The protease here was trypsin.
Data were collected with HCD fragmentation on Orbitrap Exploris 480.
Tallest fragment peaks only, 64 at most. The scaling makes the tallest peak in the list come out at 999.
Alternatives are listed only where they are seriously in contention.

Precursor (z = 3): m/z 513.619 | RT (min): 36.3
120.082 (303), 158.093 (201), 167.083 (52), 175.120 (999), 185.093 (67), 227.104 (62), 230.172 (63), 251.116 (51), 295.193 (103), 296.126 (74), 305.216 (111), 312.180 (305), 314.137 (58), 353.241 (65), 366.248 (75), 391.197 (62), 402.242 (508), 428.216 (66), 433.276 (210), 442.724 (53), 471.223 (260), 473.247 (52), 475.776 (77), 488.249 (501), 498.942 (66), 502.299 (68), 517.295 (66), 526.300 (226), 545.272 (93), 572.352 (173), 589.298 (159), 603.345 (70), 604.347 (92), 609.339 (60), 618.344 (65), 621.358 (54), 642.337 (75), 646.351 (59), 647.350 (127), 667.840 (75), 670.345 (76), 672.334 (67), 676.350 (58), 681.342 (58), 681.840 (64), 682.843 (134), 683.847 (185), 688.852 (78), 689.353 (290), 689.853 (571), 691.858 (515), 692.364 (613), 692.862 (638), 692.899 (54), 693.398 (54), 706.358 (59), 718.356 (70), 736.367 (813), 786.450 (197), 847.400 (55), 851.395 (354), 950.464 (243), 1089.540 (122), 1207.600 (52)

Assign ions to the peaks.
m/z 120.082: imm. F
m/z 158.093: y1-NH3
m/z 167.083: PS-H2O internal
m/z 175.120: y1
m/z 185.093: PS internal
m/z 295.193: b2(2+)
m/z 296.126: PSE-H2O internal
m/z 305.216: tag ion
m/z 314.137: PSE internal
m/z 391.197: y3
m/z 402.242: b4(2+)
m/z 433.276: b1
m/z 471.223: y4-NH3
m/z 475.776: b5(2+)
m/z 488.249: y4
m/z 517.295: b6-H2O(2+)
m/z 526.300: b6(2+)
m/z 545.272: y9-NH3(2+)
m/z 572.352: b2-NH3
m/z 589.298: y5
m/z 609.339: b8-H2O(2+)
m/z 618.344: b8(2+)
m/z 718.356: y6-H2O
m/z 736.367: y6
m/z 786.450: b4-NH3
m/z 851.395: y7
m/z 950.464: y8
m/z 1089.540: y9-NH3

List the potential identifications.
  [+304.2071]-QRVDFTPSER [firm, 99%]

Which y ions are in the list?
y1, y3, y4, y5, y6, y7 and y8.

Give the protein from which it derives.
Vacuolar protein sorting-associated protein 18 homolog (Vps18, Q8R307), residues 47 to 56.

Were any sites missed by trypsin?
Yes; the enzyme missed 1, after R2.

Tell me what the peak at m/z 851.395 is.
That peak, m/z 851.395, is y7: the last 7 residues (DFTPSER), charge 1+.